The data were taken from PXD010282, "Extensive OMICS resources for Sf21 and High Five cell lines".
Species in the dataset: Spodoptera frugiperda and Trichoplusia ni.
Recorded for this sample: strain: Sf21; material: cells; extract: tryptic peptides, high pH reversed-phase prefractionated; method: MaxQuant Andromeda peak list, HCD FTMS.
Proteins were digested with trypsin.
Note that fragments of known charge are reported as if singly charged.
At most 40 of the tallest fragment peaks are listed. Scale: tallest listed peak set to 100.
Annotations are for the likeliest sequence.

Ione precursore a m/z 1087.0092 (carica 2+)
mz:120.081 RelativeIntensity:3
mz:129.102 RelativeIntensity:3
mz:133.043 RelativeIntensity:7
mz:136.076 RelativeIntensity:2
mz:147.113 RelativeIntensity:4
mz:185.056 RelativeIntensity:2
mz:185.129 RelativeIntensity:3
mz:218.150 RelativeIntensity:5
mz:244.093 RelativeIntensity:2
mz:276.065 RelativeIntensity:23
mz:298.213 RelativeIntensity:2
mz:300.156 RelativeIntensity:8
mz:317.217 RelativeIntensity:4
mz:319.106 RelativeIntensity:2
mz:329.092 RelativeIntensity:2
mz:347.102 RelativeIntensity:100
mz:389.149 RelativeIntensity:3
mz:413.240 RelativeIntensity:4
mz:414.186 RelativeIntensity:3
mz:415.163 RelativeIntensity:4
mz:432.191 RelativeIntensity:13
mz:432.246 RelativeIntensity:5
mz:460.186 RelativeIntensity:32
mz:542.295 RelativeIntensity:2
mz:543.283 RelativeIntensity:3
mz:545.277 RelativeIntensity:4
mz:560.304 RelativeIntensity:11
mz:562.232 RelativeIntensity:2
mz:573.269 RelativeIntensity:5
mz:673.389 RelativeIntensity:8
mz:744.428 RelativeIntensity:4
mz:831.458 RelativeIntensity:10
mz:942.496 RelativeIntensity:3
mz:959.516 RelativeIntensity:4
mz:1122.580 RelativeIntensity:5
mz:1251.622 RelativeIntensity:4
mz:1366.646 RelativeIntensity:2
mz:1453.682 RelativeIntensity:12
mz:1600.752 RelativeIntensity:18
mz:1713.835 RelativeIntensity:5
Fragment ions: 120.08 F immonium | 129.10 y1-H2O | 133.04 a1 | 136.08 Y immonium | 147.11 y1 | 185.13 int AL | 218.15 y2 | 244.09 int QD | 276.07 b2 | 298.21 int ALI | 300.16 int DAL | 317.22 y3 | 319.11 a3 | 329.09 b3-H2O | 347.10 b3 | 413.24 int DALI | 432.19 a4 | 432.25 y4 | 460.19 b4 | 542.30 y5-H2O | 543.28 y5-NH3 | 545.28 a5 | 560.30 y5 | 573.27 b5 | 673.39 y6 | 744.43 y7 | 831.46 y8 | 942.50 y9-NH3 | 959.52 y9 | 1122.58 y10 | 1251.62 y11 | 1366.65 y12 | 1453.68 y13 | 1600.75 y14 | 1713.84 y15
Best match: C[Carbamidomethyl]DALIFSDEYQSAIQDVAK
Confidence: firm
Precursor mass error: -0.3 ppm | Protein's organism: Spodoptera frugiperda | Precursor neutral mass: 2172.004 Da | Residues whose order the peaks leave open: C1-D2